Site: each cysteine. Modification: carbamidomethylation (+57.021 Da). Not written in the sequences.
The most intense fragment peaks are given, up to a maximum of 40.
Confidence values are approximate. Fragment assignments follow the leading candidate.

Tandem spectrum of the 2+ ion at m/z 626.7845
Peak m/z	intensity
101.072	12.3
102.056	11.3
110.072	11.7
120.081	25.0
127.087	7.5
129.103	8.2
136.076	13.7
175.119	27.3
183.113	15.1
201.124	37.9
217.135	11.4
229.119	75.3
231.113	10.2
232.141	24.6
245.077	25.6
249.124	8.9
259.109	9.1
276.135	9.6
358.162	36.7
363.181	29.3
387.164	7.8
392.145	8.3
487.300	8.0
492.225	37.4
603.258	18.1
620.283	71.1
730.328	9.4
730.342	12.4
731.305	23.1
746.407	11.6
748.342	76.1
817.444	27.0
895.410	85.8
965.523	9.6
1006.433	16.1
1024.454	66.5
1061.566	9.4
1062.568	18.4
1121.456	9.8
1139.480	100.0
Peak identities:
101.07  immonium Q
102.06  immonium E
120.08  immonium F
175.12  y1
201.12  a2
229.12  b2
232.14  y2
245.08  int. DE
276.14  int. FQ
358.16  b3
363.18  y3
392.15  int. DEF
492.23  y4
603.26  y5-NH3
620.28  y5
730.33  y6-H2O
748.34  y6
895.41  y7
1024.45  y8
1139.48  y9
Likeliest peptide: IDEFQQEMGR
Conf.: near certain, 99%
Mods: none | Monoisotopic mass: 1251.5554 Da | Explained intensity: 76% | Backbone bonds with an ion: 9 of 9 | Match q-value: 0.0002 | Measured neutral mass: 1251.554 Da | Order not fixed by the main ion series: none

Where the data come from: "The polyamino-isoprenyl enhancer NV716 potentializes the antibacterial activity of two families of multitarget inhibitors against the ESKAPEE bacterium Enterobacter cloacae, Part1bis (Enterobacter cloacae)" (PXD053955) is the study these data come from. The sample derives from Enterobacter cloacae. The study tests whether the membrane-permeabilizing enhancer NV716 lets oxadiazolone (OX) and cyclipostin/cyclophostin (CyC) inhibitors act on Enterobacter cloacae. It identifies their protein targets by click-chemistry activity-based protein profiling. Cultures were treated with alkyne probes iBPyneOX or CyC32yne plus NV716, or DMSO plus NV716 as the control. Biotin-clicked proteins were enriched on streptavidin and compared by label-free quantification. Sample conditions: strain: ATCC 23355; material: cell lysate; extract: streptavidin enrichment of click-labelled proteins. The digesting enzyme was trypsin. The instrument was Q Exactive Plus. Fragment peaks have been charge-reduced to 1+ wherever their charge could be determined.